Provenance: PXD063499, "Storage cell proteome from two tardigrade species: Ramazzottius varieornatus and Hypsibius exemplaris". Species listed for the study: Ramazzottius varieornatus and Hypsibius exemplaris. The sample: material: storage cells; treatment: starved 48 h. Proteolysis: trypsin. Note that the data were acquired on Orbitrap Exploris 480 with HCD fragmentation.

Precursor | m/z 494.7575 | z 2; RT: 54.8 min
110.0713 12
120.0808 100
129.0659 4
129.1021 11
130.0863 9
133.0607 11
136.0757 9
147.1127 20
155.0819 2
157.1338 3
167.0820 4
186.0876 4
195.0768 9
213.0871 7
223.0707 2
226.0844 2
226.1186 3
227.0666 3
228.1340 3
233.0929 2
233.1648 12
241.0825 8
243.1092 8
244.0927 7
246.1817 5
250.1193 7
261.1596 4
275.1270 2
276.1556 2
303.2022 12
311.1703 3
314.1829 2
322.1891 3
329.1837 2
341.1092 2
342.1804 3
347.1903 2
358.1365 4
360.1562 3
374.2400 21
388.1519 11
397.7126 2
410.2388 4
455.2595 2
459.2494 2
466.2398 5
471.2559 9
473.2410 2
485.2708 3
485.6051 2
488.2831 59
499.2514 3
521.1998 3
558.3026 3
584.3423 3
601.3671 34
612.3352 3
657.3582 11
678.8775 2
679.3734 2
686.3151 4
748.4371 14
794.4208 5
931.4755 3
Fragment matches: immonium F at 120.0808 | int(AG) at 129.0659 | y1-H2O at 129.1021 | y1-NH3 at 130.0863 | y1 at 147.1127 | int(NA) at 186.0876 | a2 at 213.0871 | b2-H2O at 223.0707 | int(LN) at 228.1340 | int(FL-CO) at 233.1648 | b2 at 241.0825 | int(NAG) at 243.1092 | y2 at 246.1817 | int(FL) at 261.1596 | y3 at 303.2022 | int(NAGV) at 342.1804 | a3 at 360.1562 | y4 at 374.2400 | b3 at 388.1519 | y5-NH3 at 471.2559 | y5 at 488.2831 | y6-NH3 at 584.3423 | y6 at 601.3671 | b6 at 686.3151 | y7 at 748.4371
Peptide candidates:
1. EE[Dehydrated]FLNAGVK, probability 45%
2. E[Dehydrated]EFLNAGVK, probability 45%
Observed mass: 987.500 Da